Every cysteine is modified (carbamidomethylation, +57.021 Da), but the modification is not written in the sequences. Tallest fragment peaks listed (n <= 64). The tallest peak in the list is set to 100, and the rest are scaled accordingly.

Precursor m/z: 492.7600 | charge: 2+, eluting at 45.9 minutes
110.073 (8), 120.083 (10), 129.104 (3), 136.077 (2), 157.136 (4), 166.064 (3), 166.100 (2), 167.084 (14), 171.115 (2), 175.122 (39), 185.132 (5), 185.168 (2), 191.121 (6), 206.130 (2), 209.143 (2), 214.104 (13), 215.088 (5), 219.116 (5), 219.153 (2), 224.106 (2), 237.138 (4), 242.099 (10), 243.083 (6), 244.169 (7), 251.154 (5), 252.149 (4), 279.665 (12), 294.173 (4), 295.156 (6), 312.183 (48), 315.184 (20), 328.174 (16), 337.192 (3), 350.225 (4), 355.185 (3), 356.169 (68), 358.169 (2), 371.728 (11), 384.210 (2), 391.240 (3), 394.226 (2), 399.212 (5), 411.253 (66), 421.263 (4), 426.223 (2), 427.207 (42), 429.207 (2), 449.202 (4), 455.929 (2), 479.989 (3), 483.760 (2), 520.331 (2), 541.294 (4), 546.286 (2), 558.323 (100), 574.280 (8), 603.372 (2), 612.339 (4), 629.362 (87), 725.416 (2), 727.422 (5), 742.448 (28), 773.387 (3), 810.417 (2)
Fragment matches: y1+ 175.122; y2+ 312.183; y3+ 411.253; y4+ 558.323; y4++ 279.665; y5+ 629.362; y5++ 315.184; y6+ 742.448; y6++ 371.728; b2+ 243.083; b3+ 356.169; b4+ 427.207; b5+ 574.280; b7+ 810.417; y2-H2O+ 294.173; y2-NH3+ 295.156; y3-NH3+ 394.226; y4-NH3+ 541.294; y5-NH3+ 612.339; y6-NH3+ 725.416; a2+ 215.088; a3+ 328.174; a4+ 399.212; a5+ 546.286; precursor-H2O++ 483.760; internal LA-CO 157.136; internal LA 185.132; internal AF-CO 191.121; internal VH-CO 209.143; internal AF 219.116; internal VH 237.138; internal FVH 384.210; imm H 110.073; imm F 120.083
Leading candidate: (-17.03)-QMLAFVHR (99%)
Mods: cyclisation to pyroglutamate on the N-terminus; Calculated mass: 983.5011 Da; Error: +4.4 ppm; Intensity explained: 85%; Taxon: Homo sapiens; Residues whose order the peaks leave open: Q1-M2

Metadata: Material from Homo sapiens was analysed. Ion dissociation was performed by HCD.